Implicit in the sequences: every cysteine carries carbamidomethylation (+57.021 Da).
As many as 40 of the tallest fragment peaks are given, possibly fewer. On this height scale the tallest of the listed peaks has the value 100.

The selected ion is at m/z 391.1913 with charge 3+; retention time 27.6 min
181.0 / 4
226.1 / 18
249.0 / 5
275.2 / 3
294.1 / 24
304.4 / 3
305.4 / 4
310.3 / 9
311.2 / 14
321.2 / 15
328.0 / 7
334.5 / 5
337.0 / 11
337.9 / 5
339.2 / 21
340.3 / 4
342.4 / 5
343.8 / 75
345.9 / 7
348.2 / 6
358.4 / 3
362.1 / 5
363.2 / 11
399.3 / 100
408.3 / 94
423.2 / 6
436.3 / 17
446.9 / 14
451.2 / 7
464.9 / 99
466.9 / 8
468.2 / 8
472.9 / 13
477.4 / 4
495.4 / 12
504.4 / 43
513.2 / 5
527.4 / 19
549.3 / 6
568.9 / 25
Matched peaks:
* 226.1 = b2-18
* 275.2 = y5(2+)
* 310.3 = y8(3+)
* 321.2 = y3
* 339.2 = b3-18
* 343.8 = y6(2+)
* 399.3 = y7-18(2+)
* 408.3 = y7(2+)
* 436.3 = y4
* 464.9 = y8(2+)
* 504.4 = b9-18(2+)
* 549.3 = y5
Peptide call: ENLEHIDSSK
Estimated probability: 0.99
Also possible: none in contention
Precursor error: +0.3 ppm; Intensity explained: 67%; From protein: ATPase dynein-related AAA domain-containing protein (mhp696, Q5ZZL2); Location: 465-474; Precursor neutral mass: 1170.552 Da

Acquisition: Species in the dataset: Mesomycoplasma hyopneumoniae 232 and Mycoplasma feriruminatoris. Sample conditions: strain: 232; material: cells; medium: Hayflick medium without glucose with 0.5% sodium pyruvate; time: 48 h growth. Enzymatic digestion was performed using trypsin. The fragmentation method was CID, and the measurements were made on LTQ Orbitrap Velos. MS2 resolution: low (0.5 m/z tolerance).